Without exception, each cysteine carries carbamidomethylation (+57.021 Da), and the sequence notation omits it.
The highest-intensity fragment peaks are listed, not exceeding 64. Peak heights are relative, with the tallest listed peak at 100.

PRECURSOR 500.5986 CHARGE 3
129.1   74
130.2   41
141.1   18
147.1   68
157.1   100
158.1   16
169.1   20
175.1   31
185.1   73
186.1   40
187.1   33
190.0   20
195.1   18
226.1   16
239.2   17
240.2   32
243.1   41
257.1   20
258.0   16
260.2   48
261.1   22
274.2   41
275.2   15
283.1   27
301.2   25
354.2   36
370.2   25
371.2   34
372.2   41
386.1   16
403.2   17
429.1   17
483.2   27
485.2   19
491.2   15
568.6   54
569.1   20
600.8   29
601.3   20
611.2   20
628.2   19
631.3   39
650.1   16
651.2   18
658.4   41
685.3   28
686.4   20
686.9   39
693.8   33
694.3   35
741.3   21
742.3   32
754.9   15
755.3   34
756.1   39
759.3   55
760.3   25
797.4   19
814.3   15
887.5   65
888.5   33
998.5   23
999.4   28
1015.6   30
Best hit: IADGQQKQENQIK
Reliability: 99%
PTMs: none | Precursor error: +0.0 ppm | Explained intensity: 43% | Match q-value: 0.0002 | Order taken from the database: G4-Q5, N10-Q11
Fragment annotation:
129.1,y1-H2O
147.1,y1
157.1,a2
185.1,b2
260.2,y2
370.2,y3-H2O
371.2,b7²⁺
485.2,b5
491.2,b9-NH3²⁺ or b9-H2O²⁺
600.8,y10²⁺
631.3,y5
658.4,y11²⁺
694.3,y12²⁺
741.3,b7
759.3,y6
760.3,y6 isotope
887.5,y7
888.5,y7 isotope
998.5,b9
1015.6,y8

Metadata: The sample was prepared from Escherichia coli. Recorded for this sample: material: cells. Digestion of the proteins employed trypsin. Instrument | Orbitrap Fusion Lumos. Fragment tolerance: 0.5 m/z.